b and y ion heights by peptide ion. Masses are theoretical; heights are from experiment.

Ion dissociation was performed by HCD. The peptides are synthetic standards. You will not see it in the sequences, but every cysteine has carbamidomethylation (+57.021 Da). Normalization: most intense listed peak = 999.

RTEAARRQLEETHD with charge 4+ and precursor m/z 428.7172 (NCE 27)
[134.045,216] [y1]
[258.156,38] [b2]
[271.104,118] [y2]
[281.163,32] [b7 3+]
[323.849,30] [b8 3+]
[372.151,98] [y3]
[387.199,212] [b3]
[404.558,109] [b10 3+]
[421.241,54] [b7 2+]
[442.557,339] [y11 3+]
[447.573,494] [b11 3+]
[458.236,48] [b4]
[481.255,999] [b12 3+]
[501.194,68] [y4]
[519.253,51] [y13 3+]
[526.941,262] [b13 3+]
[630.237,42] [y5]
[670.855,25] [b11 2+]

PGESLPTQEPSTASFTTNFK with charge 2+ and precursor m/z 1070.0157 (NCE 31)
[147.113,58] [y1]
[155.081,116] [b2]
[284.124,644] [b3]
[294.181,120] [y2]
[371.156,475] [b4]
[408.224,106] [y3]
[484.240,376] [b5]
[509.272,182] [y4]
[581.293,36] [b6]
[600.798,41] [y11 2+]
[610.320,178] [y5]
[682.341,43] [b7]
[757.388,148] [y6]
[810.399,101] [b8]
[828.399,229] [y15 2+]
[844.420,195] [y7]
[884.941,58] [y16 2+]
[915.457,113] [y8]
[939.442,233] [b9]
[1016.505,68] [y9]
[1103.537,64] [y10]
[1200.589,999] [y11]
[1295.611,38] [b13]
[1329.632,239] [y12]
[1457.691,79] [y13]
[1558.738,85] [y14]
[1655.791,943] [y15]

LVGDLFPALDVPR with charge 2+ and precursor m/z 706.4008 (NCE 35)
[175.119,184] [y1]
[213.160,380] [b2]
[270.181,60] [b3]
[272.172,187] [y2]
[371.240,307] [y3]
[384.224,79] [y7 2+]
[385.208,208] [b4]
[486.267,99] [y4]
[498.292,57] [b5]
[599.351,70] [y5]
[670.388,62] [y6]
[767.441,999] [y7]
[813.451,27] [b8]
[914.509,287] [y8]
[1027.594,119] [y9]
[1142.620,28] [y10]
[1199.642,301] [y11]

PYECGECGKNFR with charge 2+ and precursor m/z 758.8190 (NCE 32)
[175.119,530] [y1]
[261.123,778] [b2]
[390.166,307] [b3]
[436.230,378] [y3]
[564.240,402] [y9 2+]
[628.761,384] [y10 2+]
[710.293,570] [y11 2+]
[781.377,366] [y6]
[967.441,619] [y8]
[1127.472,999] [y9]
[1256.515,818] [y10]
[1419.578,269] [y11]

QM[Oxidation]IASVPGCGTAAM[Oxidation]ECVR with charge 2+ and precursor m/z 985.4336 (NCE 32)
[175.119,30] [y1]
[276.101,189] [b2]
[389.185,94] [b3]
[434.218,40] [y3]
[460.222,101] [b4]
[547.254,32] [b5]
[563.261,28] [y4]
[646.323,30] [b6]
[662.776,141] [y12 2+]
[710.296,11] [y5]
[712.310,17] [y13 2+]
[781.333,35] [y6]
[852.370,28] [y7]
[921.404,17] [y17 2+]
[1010.439,51] [y9]
[1170.470,28] [y10]
[1227.491,51] [y11]
[1324.544,999] [y12]
[1423.613,64] [y13]
[1510.645,85] [y14]
[1581.682,51] [y15]

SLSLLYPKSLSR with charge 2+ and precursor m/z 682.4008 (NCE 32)
[175.119,49] [y1]
[201.123,244] [b2]
[262.151,16] [y2]
[288.155,232] [b3]
[344.211,84] [y6 2+]
[375.235,10] [y3]
[401.239,149] [b4]
[425.743,128] [y7 2+]
[462.267,53] [y4]
[482.285,56] [y8 2+]
[514.324,74] [b5]
[538.827,63] [y9 2+]
[582.343,195] [y10 2+]
[590.362,47] [y5]
[638.885,18] [y11 2+]
[677.387,12] [b6]
[687.415,999] [y6]
[850.478,623] [y7]
[963.562,347] [y8]
[1076.646,77] [y9]
[1163.678,163] [y10]

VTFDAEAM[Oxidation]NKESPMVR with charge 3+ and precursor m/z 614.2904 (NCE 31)
[175.119,278] [y1]
[201.123,437] [b2]
[502.281,161] [y4]
[554.268,48] [y9 2+]
[589.313,207] [y5]
[589.786,213] [y10 2+]
[654.308,112] [y11 2+]
[689.826,505] [y12 2+]
[718.355,184] [y6]
[747.340,630] [y13 2+]
[820.874,999] [y14 2+]
[846.450,57] [y7]
[871.398,435] [y15 2+]
[960.493,92] [y8]

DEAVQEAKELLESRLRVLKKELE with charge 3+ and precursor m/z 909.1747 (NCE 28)
[148.060,83] [y1]
[245.077,501] [b2]
[261.145,93] [y2]
[316.114,999] [b3]
[390.187,31] [y3]
[415.182,275] [b4]
[518.282,46] [y4]
[685.928,230] [y11 2+]
[863.533,79] [y14 2+]
[928.054,147] [y15 2+]
[992.102,128] [y16 2+]
[1027.620,323] [y17 2+]
[1092.141,385] [y18 2+]
[1156.171,861] [y19 2+]
[1205.705,151] [y20 2+]
[1233.190,64] [b21 2+]
[1241.224,91] [y21 2+]

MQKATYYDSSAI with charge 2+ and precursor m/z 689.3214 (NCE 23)
[132.102,370] [y1]
[203.139,999] [y2]
[260.106,599] [b2]
[290.171,207] [y3]
[377.203,116] [y4]
[388.201,110] [b3]
[459.238,182] [b4]
[492.230,170] [y5]
[501.223,402] [b8 2+]
[544.740,139] [b9 2+]
[560.286,467] [b5]
[588.255,313] [b10 2+]
[623.774,311] [b11 2+]
[655.293,280] [y6]
[723.349,431] [b6]
[818.357,232] [y7]
[886.413,446] [b7]
[1001.440,415] [b8]
[1088.472,154] [b9]
[1118.536,352] [y10]
[1175.504,455] [b10]
[1246.541,430] [b11]

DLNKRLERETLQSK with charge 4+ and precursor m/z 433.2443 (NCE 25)
[147.113,47] [y1]
[229.118,62] [b2]
[234.145,22] [y2]
[362.203,19] [y3]
[385.547,16] [b9 3+]
[419.230,70] [b10 3+]
[420.574,61] [y10 3+]
[431.243,24] [y7 2+]
[456.925,21] [b11 3+]
[463.272,84] [y11 3+]
[499.611,160] [b12 3+]
[501.286,999] [y12 3+]
[528.622,118] [b13 3+]
[538.981,145] [y13 3+]
[552.306,53] [y9 2+]
[684.883,62] [b11 2+]
[748.913,35] [b12 2+]

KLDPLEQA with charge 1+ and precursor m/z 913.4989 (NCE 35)
[218.114,169] [y2]
[242.186,54] [b2]
[347.156,163] [y3]
[357.213,725] [b3]
[454.266,51] [b4]
[460.240,44] [y4]
[557.293,999] [y5]
[567.350,221] [b5]
[672.320,73] [y6]
[696.393,337] [b6]
[785.404,8] [y7]
[824.451,121] [b7]